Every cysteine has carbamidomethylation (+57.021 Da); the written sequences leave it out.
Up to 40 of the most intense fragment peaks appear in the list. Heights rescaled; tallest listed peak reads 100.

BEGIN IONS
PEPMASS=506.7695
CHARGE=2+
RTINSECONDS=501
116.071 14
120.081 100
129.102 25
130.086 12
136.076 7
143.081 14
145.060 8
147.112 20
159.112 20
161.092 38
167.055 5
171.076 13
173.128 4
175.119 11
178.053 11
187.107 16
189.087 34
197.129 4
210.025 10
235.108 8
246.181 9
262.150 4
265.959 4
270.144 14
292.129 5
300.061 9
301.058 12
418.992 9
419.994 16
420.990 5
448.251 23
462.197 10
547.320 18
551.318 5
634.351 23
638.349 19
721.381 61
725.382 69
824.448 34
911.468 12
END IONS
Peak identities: 120.081 (immonium F), 129.102 (y1-H2O), 130.086 (y1-NH3), 147.112 (y1), 159.112 (int SV-CO), 161.092 (a2), 171.076 (b2-H2O), 187.107 (int SV), 189.087 (b2), 235.108 (int SF), 246.181 (y2), 270.144 (b3-H2O), 551.318 (y5), 638.349 (y6), 725.382 (y7), 824.448 (y8)
Best candidate: TSVSSSFAVK (prob. 99%)
Modified residues: none
Formula: C44H73N11O16
Calculated monoisotopic mass: 1011.5237 Da
Precursor mass error: +0.8 ppm
Matched intensity: 59%
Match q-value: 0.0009
Source protein: Integrin beta-like protein E (sibE, Q54JA3)
Position in protein: 1313-1322
Organism: Dictyostelium discoideum
Observed mass: 1011.524 Da

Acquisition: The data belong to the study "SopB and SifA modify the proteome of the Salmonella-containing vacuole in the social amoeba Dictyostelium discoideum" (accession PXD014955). The study covers Dictyostelium discoideum and Salmonella enterica subsp. enterica serovar Typhimurium str. 14028S. Conditions of this sample: fraction: gel slice 2. Enzymatic digestion was performed using trypsin. These are HCD spectra acquired on Q Exactive.